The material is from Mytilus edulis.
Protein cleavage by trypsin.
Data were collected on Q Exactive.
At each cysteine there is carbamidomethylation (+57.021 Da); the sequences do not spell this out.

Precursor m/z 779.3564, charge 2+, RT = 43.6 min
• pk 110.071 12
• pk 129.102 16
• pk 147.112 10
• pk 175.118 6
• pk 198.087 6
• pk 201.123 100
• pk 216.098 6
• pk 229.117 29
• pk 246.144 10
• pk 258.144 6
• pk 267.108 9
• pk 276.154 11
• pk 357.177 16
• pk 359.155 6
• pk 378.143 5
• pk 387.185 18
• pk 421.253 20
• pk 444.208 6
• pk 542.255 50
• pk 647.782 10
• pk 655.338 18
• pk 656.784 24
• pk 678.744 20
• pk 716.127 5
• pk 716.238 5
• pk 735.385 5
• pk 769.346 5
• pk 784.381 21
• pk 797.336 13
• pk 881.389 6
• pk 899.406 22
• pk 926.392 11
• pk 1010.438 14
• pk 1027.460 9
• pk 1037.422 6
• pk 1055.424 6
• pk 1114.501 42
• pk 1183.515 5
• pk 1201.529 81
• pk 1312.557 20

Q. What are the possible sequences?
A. DLQSSQDELHEEK
Chance of being right: 0.99

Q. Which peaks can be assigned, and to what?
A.
* 201.123 = a2
* 1201.529 = y10
* 542.255 = y4
* 1114.501 = y9
* 229.117 = b2
* 656.784 = y11-NH3++
* 899.406 = y7
* 784.381 = y6
* 1312.557 = y11-NH3
* 387.185 = y3-H2O
* 655.338 = y5
* 129.102 = y1-H2O
* 357.177 = b3
* 1010.438 = y8-NH3
* 110.071 = immonium H
* 276.154 = y2
* 147.112 = y1
* 267.108 = internal HE
* 1027.460 = y8
* 444.208 = b4
* 216.098 = internal QS
* 258.144 = y2-H2O
* 198.087 = internal QS-H2O
* 881.389 = y7-H2O
* 1183.515 = y10-H2O

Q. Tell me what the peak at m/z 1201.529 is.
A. The peak at m/z 1201.529 is assigned to y10, which represents the last 10 residues (SSQDELHEEK), charge 1+.

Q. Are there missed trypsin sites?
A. No site was missed.

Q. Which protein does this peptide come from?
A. Leucine-rich repeat flightless-interacting protein 2 (MEDL_53540, A0A8S3U5X9), residues 259 to 271.